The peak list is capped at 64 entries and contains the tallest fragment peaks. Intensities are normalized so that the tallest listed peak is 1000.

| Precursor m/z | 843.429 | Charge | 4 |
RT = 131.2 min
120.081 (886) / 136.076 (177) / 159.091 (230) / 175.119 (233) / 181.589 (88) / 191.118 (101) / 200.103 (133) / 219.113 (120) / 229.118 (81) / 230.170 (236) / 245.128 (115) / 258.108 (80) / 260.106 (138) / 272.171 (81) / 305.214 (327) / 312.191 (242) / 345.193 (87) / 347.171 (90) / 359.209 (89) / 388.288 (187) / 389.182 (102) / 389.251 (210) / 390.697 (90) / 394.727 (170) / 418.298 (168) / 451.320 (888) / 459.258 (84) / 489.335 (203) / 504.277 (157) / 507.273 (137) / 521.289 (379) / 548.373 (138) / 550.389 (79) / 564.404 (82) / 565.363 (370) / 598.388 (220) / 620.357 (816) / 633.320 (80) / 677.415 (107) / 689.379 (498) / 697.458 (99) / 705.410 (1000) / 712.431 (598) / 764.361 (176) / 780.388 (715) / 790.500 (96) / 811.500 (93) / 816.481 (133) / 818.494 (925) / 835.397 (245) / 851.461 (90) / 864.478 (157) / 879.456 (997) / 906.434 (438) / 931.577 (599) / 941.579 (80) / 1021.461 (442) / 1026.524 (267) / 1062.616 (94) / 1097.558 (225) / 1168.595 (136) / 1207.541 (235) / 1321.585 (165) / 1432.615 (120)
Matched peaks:
mz,ion
451.32,y1 +K(tmtpro)
565.36,y2 +N
712.43,y3 +F
811.50,y4 +V
521.29,b2 +(tmtpro)-TD
620.36,b3 +V
780.39,b4 +C(cam)
879.46,b5 +V
1026.52,b6 +F
1097.56,b7 +A
1168.60,b8 +A
851.46,a5
347.17,internal QAF
120.08,imm(F)
305.21,tag ion
Matches:
#1 (tmtpro)-TDVC(cam)VFAAQEDLETMQAFAQVFNK(tmtpro) (prob. 0.90)
Molecular formula: C137[13C]14H234N32[15N]4O46S2
Monoisotopic mass: 3369.6870 Da
Explained intensity: 41%
Backbone bonds with an ion: 11 of 23
From protein: eIF5-mimic protein 2 (Bzw1, Q9CQC6)
Protein positions: 93-116
Organism: Mus musculus
Order not shown by the fragments: T1-D2, Q9-Q20

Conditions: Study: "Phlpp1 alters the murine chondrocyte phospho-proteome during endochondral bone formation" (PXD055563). Taxonomy: Mus musculus. Sample conditions: material: chondrocytes; extract: total protein (unenriched); fraction: 07. Digest: trypsin. The instrument was Orbitrap Fusion Lumos.